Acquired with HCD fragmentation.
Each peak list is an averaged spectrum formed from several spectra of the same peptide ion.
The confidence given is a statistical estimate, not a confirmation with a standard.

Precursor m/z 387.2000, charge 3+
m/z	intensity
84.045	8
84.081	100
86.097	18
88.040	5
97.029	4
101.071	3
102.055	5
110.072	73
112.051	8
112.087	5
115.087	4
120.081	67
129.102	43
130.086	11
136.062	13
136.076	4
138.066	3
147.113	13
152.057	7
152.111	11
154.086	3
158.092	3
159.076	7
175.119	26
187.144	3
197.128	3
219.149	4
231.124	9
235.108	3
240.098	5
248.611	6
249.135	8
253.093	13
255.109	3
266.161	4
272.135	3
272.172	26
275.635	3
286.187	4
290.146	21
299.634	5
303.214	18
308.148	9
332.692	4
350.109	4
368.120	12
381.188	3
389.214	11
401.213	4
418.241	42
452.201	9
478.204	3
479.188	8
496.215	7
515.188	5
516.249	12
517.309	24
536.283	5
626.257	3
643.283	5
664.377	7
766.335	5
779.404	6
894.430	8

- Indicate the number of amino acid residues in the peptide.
  A total of 9 residues.

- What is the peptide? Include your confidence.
  KKHDDFVDR
Certainty: confident

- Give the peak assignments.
  Imm-K-NH3: 84.08
Imm-H: 110.07
Imm-F: 120.08
b2^2+: 129.10
y1: 175.12
y2: 290.15
y8^2+: 516.25
int. HDD: 368.12
y3: 389.21
y7^2+: 452.20
int. KHDD: 496.22
Imm-R-NH3: 112.09
int. HDDF: 515.19
Imm-D: 88.04
y4: 536.28
y6: 766.34
y1-NH3: 158.09
int. KHD: 381.19
y2-H2O: 272.14

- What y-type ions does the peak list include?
  y1, y2, y3, y4, y6, y7 and y8.